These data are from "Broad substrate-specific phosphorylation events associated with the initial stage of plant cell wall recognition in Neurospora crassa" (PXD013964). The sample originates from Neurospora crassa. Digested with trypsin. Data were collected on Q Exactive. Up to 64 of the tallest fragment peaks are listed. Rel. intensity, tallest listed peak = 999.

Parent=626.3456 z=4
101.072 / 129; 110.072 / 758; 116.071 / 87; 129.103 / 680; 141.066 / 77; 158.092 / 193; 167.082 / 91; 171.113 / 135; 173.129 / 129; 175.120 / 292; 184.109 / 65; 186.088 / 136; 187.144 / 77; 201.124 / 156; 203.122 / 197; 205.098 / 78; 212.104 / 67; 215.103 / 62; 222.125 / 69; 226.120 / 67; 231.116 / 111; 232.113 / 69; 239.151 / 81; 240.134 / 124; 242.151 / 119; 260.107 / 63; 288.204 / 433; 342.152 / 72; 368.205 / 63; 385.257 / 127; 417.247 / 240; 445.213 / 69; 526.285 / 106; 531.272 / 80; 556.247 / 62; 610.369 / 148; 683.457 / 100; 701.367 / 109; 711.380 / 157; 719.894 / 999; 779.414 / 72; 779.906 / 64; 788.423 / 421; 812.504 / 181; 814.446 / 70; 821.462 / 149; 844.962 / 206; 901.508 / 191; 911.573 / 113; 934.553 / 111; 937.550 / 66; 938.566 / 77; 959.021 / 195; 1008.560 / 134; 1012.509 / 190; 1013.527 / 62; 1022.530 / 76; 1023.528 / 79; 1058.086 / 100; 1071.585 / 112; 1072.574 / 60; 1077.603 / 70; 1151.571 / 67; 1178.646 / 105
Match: KQMVVDILHPNRPNISKDELR (confidence 99%)
Intensity explained: 62%
Bonds covered: 11 of 20
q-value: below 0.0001
From protein: 40S ribosomal protein S24 (NCU07182, Q1K5V9)
Location: 24-44
Neutral mass: 2501.353 Da
Residues whose order the peaks leave open: K1-M3, P10-R12, P13-D18
Peaks accounted for:
101.07: Q immonium
110.07: H immonium
158.09: y1-NH3
173.13: internal-IS-CO
175.12: y1
184.11: internal-PN-CO
201.12: internal-IS
203.12: internal-MV-CO
212.10: internal-PN
215.10: internal-VD
231.12: internal-MV
232.11: internal-QM-CO
239.15: b2-H2O
240.13: b2-NH3
260.11: internal-QM
288.20: y2
368.21: internal-PNR
417.25: y3
445.21: internal-MVVD
701.37: b6
711.38: y12-NH3(2+)
719.89: y12(2+)
779.41: y13-H2O(2+)
779.91: y13-NH3(2+)
788.42: y13(2+)
814.45: b7
844.96: y14(2+)
901.51: y15(2+)
959.02: y16(2+)
1008.56: y17(2+)
1058.09: y18(2+)
1071.59: y9